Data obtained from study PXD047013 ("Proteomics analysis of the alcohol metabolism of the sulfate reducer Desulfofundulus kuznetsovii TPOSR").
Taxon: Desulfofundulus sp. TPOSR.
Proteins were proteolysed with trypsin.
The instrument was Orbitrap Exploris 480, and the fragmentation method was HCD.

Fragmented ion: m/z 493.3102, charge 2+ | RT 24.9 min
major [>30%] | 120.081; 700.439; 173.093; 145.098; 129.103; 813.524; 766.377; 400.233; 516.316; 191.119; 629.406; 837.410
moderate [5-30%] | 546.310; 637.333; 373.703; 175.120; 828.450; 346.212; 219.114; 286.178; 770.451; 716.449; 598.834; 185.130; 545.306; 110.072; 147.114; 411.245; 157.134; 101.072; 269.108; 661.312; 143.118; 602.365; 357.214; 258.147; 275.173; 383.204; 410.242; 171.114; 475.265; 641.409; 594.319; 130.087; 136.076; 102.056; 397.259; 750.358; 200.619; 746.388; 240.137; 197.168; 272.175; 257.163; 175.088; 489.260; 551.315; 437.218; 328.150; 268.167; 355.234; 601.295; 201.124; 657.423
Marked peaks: [(101.07, "Imm-Q"), (129.10, "y1-H2O"), (130.09, "y1-NH3"), (145.10, "a2"), (147.11, "y1"), (173.09, "b2"), (257.16, "y2-H2O"), (258.15, "y2-NH3"), (268.17, "b3-H2O"), (275.17, "y2"), (286.18, "b3"), (346.21, "y3"), (355.23, "internal-LALG"), (357.21, "b4"), (516.32, "y5"), (629.41, "y6"), (700.44, "y7"), (813.52, "y8")]
Interpretation: TALALGLAQK, 0.99
Mods: none
Elemental formula: C44H80N12O13
Theoretical neutral mass: 984.5968 Da
Precursor error: +9.2 ppm
Matched intensity: 39%
Bond coverage: 7 of 9
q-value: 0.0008
Source protein: DRTGG domain-containing protein (SAMN02745219_01242, A0A1M6EMC6)
Residues: 15-24
Residues whose order the peaks leave open: T1-A2, G6-L7